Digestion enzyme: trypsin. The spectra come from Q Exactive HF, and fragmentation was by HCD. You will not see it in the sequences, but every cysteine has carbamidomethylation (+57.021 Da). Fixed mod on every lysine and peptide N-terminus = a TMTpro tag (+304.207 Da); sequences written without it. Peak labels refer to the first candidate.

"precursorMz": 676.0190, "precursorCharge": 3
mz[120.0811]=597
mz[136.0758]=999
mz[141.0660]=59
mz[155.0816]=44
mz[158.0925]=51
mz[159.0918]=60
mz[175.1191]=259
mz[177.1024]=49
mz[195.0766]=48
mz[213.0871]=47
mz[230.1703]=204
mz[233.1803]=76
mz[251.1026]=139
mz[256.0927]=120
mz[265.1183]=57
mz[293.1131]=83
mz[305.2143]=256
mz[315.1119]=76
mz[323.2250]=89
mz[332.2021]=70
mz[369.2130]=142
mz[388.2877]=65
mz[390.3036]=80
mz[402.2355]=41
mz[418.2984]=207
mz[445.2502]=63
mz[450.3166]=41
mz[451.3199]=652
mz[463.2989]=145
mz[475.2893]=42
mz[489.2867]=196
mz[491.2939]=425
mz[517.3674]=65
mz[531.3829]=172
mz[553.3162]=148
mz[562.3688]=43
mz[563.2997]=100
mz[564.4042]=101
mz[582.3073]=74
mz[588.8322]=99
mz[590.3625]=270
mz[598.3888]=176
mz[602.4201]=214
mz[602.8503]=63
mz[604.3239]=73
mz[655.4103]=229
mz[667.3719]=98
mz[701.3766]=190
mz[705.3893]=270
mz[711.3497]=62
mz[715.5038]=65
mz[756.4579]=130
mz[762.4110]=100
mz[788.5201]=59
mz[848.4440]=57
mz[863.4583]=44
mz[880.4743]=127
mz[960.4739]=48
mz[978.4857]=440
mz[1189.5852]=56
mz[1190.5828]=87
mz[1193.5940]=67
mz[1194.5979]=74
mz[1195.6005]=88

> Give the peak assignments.
120.0811 (immonium F); 136.0758 (immonium Y); 159.0918 (immonium W); 265.1183 (int(YE-CO)); 293.1131 (int(YE)); 305.2143 (whole tag); 451.3199 (y1); 463.2989 (a1); 491.2939 (b1); 562.3688 (a2); 590.3625 (b2); 598.3888 (y2); 655.4103 (y3); 705.3893 (b3); 756.4579 (y4); 762.4110 (b4); 863.4583 (b5); 960.4739 (b6-H2O); 978.4857 (b6)

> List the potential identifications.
{"WVDGTDYETGFK": "very high, 99%"}

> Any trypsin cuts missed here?
The peptide contains none.

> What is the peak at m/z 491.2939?
m/z 491.2939 represents b1, namely the first residue (W), charge 1+.

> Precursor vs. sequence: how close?
The deviation from the calculated m/z of 676.0186 is +0.6 ppm.

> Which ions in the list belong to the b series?
b1, b2, b3, b4, b5 and b6.